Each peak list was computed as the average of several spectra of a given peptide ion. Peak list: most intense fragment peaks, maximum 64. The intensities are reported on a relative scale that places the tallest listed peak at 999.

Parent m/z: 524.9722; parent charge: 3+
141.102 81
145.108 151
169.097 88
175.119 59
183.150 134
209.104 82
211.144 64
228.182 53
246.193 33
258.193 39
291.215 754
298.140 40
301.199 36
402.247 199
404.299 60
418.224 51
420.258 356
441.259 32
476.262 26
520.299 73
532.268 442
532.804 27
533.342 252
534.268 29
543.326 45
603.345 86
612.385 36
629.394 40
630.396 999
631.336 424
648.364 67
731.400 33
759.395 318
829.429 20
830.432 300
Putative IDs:
  [+144.1021]-IC[+57.0215]NVQAIPLEK[+144.1021] (0.99)
Modifications: an iTRAQ 4-plex tag on the N-terminus, carbamidomethylation on C2 and an iTRAQ 4-plex tag on K11 | Monoisotopic mass: 1571.8949 Da
Explained peaks: whole tag at 145.11; internal-IP-CO at 183.15; internal-IP at 211.14; b1 at 258.19; y1 at 291.22; y2-H2O at 402.25; b2 at 418.22; y2 at 420.26; b3 at 532.27; y3 at 533.34; a4 at 603.35; y4-H2O at 612.39; y4 at 630.40; b4 at 631.34; a5 at 731.40; b5 at 759.40; b6 at 830.43

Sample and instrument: Source organism: Plasmodium falciparum. Method used for fragmentation: HCD.